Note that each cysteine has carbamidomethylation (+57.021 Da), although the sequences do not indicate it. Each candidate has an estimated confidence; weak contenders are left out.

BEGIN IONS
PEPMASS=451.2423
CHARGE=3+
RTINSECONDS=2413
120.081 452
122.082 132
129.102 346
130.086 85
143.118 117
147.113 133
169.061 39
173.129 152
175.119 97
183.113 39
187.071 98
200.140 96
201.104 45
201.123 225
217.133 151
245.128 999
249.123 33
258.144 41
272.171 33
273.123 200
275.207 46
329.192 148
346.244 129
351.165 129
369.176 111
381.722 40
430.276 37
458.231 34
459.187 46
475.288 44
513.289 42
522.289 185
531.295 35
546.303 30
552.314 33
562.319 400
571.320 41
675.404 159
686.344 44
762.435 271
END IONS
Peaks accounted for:
147.113 → y1
275.207 → y2
346.244 → y3
475.288 → y4
562.319 → y5
675.404 → y6
762.435 → y7
381.722 → y7^2+
531.295 → y10^2+
129.102 → y1-H2O
130.086 → y1-NH3
522.289 → y10-H2O^2+
273.123 → b2-H2O
459.187 → b4-H2O
169.061 → internal EG-H2O
173.129 → internal LS-CO
183.113 → internal LS-H2O
187.071 → internal EG
200.140 → internal AK
201.123 → internal LS
258.144 → internal GLS
120.081 → immonium F
Best hit: [Acetyl]-TFEGLSLSEAKK 99%
Mods: acetylation on the N-terminus | Formula: C60H98N14O21 | Explained intensity: 59% | Observed mass: 1350.705 Da | Stretches of unproven order: T1-F2, E3-L5

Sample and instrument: Taxonomy: Homo sapiens. Digested with trypsin. Fragmentation used: HCD.